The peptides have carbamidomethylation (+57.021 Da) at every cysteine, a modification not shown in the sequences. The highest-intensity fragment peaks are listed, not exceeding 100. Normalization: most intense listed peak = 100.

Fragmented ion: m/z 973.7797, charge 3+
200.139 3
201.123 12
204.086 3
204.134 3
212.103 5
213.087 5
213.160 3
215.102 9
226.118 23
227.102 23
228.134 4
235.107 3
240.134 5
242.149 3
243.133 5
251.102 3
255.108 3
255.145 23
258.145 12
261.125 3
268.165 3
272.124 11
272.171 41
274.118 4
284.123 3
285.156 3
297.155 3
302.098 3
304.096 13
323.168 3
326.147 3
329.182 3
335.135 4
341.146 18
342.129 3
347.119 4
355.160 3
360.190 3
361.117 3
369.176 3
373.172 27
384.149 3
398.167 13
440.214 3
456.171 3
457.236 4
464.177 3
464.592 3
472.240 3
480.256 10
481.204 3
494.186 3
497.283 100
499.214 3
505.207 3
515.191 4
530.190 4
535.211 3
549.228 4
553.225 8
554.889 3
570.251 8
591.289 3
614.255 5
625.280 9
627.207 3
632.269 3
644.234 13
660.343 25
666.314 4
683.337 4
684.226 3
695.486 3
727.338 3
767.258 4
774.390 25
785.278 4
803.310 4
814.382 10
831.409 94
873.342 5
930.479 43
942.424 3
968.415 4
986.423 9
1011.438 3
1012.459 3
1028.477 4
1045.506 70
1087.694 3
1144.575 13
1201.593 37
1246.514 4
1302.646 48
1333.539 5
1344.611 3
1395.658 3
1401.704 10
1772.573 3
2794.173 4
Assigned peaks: 201.123 (int VT) | 213.087 (int DP) | 215.102 (int VD) | 226.118 (int PQ) | 227.102 (int PE) | 240.134 (int IGS-H2O) | 242.149 (int AIG) | 255.145 (y2-NH3) | 258.145 (int IGS) | 261.125 (int YP) | 272.124 (int GVD) | 272.171 (y2) | 274.118 (int SW) | 304.096 (b3) | 323.168 (int PQP) | 329.182 (int AIGS) | 335.135 (int GNY) | 341.146 (int PEN) | 342.129 (int DPE) | 347.119 (int GSDS) | 373.172 (int IGSD) | 398.167 (int PENG) | 456.171 (int DPEN) | 480.256 (y4-NH3) | 497.283 (y4) | 499.214 (int PENGT) | 530.190 (b5) | 570.251 (int PENGTA) | 627.207 (b6-NH3) | 644.234 (b6) | 660.343 (y5) | 684.226 (b7-NH3) | 774.390 (y6) | 785.278 (b8-NH3) | 814.382 (y7-NH3) | 831.409 (y7) | 873.342 (b9) | 930.479 (y8) | 968.415 (b10-H2O) | 986.423 (b10) | 1028.477 (y9-NH3) | 1045.506 (y9) | 1144.575 (y10) | 1201.593 (y11) | 1302.646 (y12) | 1401.704 (y13)
Assignment: GMDPENGTAIGSDSWVTGVDVGNYPQPR (near certain, 99%)
PTMs: none
Chemical formula: C124H187N35O45S
Precursor neutral mass: 2918.317 Da
Order taken from the database: G1-D3, P4-E5, G7-A9, G11-W15, P25-Q26, P27-R28

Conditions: Cleaved with trypsin. Spectra from Q Exactive, fragmentation method HCD.